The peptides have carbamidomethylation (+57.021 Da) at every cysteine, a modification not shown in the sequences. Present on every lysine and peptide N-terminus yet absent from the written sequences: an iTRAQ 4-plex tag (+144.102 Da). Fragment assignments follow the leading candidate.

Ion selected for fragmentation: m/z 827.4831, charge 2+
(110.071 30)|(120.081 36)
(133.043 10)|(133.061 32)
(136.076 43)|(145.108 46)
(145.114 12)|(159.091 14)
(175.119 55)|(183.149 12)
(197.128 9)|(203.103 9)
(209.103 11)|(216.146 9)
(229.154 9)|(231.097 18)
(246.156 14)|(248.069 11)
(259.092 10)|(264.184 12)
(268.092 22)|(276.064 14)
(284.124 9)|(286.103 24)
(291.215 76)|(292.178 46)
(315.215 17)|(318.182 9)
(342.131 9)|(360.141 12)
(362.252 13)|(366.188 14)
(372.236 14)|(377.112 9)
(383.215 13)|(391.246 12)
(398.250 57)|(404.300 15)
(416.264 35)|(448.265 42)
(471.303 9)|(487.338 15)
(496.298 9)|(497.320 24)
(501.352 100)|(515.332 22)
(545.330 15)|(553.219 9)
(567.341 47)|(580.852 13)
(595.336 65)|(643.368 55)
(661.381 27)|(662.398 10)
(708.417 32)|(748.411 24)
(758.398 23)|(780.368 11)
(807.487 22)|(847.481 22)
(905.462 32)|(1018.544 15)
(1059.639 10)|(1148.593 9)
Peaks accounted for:
m/z 120.081: immonium F
m/z 133.043: immonium C(cam)
m/z 145.108: tag ion
m/z 264.184: a1
m/z 291.215: y1
m/z 292.178: b1
m/z 318.182: int GFI
m/z 391.246: b2
m/z 404.300: y2
m/z 448.265: b3
m/z 501.352: y3
m/z 567.341: a4
m/z 595.336: b4
m/z 643.368: y4-H2O
m/z 661.381: y4
m/z 708.417: b5
m/z 748.411: y5
m/z 807.487: b6
m/z 847.481: y6
m/z 1059.639: y8
Suggested sequence: FVGFIVVSCPLK (confidence 99%)
Mods: only the fixed ones; Theoretical neutral mass: 1652.9568 Da; Mass error: -3.1 ppm; Bonds covered: 11 of 11; Measured neutral mass: 1652.952 Da

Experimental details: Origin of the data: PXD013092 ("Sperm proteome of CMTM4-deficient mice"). Material from Mus musculus was analysed. Proteins were proteolysed with trypsin. Recorded on Q Exactive.